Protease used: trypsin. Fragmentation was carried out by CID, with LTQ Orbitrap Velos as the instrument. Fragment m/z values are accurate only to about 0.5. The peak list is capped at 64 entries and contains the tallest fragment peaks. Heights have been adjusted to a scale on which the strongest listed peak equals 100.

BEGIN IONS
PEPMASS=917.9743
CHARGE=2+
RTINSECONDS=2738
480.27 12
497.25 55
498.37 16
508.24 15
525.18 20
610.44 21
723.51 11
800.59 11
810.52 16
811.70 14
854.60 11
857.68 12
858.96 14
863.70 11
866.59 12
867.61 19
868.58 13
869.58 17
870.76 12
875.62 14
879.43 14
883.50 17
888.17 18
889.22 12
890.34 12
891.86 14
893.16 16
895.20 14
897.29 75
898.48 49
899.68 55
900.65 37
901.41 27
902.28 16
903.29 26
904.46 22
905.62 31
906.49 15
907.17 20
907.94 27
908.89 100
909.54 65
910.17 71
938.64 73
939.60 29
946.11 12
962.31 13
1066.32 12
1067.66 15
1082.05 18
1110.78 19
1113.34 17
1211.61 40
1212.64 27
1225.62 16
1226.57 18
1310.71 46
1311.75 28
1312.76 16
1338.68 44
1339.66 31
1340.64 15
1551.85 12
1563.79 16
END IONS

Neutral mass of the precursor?
1833.934 Da, i.e. (m/z − 1.00728) × 2.

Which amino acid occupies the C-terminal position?
It is arginine (R).

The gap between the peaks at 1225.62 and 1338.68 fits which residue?
That is a gap of 113.06, so it matches leucine or isoleucine (L/I) (residue mass 113.08).

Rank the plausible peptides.
- [-17.0265]-QRQEVGSEAGSLLPQPR (confident)

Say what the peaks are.
480.27 is y4-NH3; 497.25 is y4; 498.37 is y4 iso1; 508.24 is b4-NH3; 525.18 is b4; 610.44 is y5; 723.51 is y6; 810.52 is y7; 867.61 is y8; 868.58 is y8 iso1; 879.43 is b8-H2O; 897.29 is b8; 898.48 is b8 iso1; 908.89 is precursor-H2O++; 938.64 is y9; 939.60 is y9 iso1; 1067.66 is y10; 1211.61 is y12; 1212.64 is y12 iso1; 1225.62 is b12; 1310.71 is y13; 1311.75 is y13 iso1; 1338.68 is b13; 1339.66 is b13 iso1; 1563.79 is b15

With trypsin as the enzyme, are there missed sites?
It contains 1, located after R2.

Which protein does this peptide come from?
Transcription factor AP-2-beta (TFAP2B, Q92481), residues 110 to 126.

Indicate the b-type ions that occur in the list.
b4, b8, b12, b13 and b15.

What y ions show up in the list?
y4, y5, y6, y7, y8, y9, y10, y12 and y13.